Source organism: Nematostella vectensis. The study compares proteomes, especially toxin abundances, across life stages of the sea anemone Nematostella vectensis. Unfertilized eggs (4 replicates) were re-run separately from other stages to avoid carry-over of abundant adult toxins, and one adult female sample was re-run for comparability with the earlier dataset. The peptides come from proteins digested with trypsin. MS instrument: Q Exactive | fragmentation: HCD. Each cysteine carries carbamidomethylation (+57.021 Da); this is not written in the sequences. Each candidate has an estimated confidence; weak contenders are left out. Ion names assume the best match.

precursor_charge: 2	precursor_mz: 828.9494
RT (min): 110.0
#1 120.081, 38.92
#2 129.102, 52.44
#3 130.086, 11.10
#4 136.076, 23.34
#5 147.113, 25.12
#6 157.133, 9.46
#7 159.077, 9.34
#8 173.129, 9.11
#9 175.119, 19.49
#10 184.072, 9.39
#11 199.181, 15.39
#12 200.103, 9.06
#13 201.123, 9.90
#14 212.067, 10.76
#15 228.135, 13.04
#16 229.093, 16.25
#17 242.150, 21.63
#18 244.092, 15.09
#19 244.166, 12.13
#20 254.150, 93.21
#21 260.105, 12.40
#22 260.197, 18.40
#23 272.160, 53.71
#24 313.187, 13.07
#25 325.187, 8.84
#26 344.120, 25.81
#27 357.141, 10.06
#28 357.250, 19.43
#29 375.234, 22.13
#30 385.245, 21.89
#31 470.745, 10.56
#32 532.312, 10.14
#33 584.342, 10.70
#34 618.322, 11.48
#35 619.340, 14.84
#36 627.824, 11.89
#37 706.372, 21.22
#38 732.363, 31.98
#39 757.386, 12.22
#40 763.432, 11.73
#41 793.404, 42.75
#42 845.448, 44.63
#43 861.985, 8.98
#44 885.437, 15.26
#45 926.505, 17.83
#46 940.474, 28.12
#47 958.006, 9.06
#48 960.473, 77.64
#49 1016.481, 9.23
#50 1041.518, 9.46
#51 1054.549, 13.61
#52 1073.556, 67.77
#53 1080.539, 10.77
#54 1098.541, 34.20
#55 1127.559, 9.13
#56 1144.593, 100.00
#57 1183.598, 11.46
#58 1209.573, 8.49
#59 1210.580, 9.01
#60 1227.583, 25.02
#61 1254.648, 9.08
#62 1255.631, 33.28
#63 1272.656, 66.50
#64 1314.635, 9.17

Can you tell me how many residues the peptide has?
Its length is 15 residues.

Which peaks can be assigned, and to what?
y1 +R (175.119); y3 +SL (375.234); y5 +NE (618.322); y6 +N (732.363); y7 +L (845.448); y8 +D (960.473); y9 +L (1073.556); y10 +A (1144.593); y11 +Q (1272.656); b2 +AS (159.077); b3 +L (272.160); b4 +I (385.245); b6 +QA (584.342); y10-NH3 (1127.559); y11-H2O (1254.648); y11-NH3 (1255.631); y11-H2O²⁺ (627.824); b3-H2O (254.150); a3 (244.166); a4 (357.250); int SL-CO (173.129); int QA (200.103); int SL (201.123); int LN (228.135); int IQ (242.150); int NE (244.092); int IQA (313.187)

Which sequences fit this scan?
ASLIQALDLNNESLR
Certainty: 0.99
Likely also present: NNDMEQYFQIDLK, 2+, precursor 829.38. Ions: y1 (147.113); b2 (229.093); y2 (260.197); b3 (344.120); y6 (763.432); y9 (1183.598); y10 (1314.635)